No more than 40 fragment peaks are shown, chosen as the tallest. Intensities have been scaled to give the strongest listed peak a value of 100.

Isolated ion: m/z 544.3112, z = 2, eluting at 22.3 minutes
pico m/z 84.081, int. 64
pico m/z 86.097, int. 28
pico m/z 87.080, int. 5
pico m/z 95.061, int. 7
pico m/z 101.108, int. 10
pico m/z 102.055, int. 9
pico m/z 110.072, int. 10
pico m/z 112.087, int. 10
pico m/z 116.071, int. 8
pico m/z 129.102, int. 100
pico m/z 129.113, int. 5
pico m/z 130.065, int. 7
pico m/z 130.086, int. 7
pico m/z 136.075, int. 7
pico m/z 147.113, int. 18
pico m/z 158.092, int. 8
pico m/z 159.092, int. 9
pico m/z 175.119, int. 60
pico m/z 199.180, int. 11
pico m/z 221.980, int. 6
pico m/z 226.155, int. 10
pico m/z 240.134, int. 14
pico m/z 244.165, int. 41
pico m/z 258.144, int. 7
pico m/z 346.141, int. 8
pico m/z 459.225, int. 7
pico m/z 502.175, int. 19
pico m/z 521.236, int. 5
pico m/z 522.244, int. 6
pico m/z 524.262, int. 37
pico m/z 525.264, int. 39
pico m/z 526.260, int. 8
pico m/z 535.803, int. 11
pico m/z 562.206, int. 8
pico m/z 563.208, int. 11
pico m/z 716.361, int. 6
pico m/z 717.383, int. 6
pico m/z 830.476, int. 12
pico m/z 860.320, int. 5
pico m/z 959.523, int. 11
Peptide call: KELCELKPK (prob. 99%)
Theoretical neutral mass: 1086.6107 Da
Precursor error: -2.6 ppm
Source protein: Cysteine and histidine-rich domain-containing protein 1 (CHORDC1, Q9UHD1)
Protein positions: 83-91
Taxon: Homo sapiens
Residues the ladder does not order: C4-L6
Annotated peaks:
147.113  y1
244.165  y2
717.383  y6
830.476  y7
959.523  y8
258.144  b2
716.361  b6
129.102  y1-H2O
130.086  y1-NH3
226.155  y2-H2O
240.134  b2-H2O
101.108  a1
535.803  precursor-NH3++
346.141  int. ELC
459.225  int. LCEL
84.081  immonium K-NH3
86.097  immonium L/I
102.055  immonium E

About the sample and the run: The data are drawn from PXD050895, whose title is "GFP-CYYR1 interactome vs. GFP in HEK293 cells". The sample comes from Homo sapiens. Recorded for this sample: strain: HEK293; material: cell lysate; extract: GFP-Trap affinity pull-down. The proteins were cleaved with trypsin. For these measurements the instrument was Q Exactive HF-X and fragmentation was done by HCD.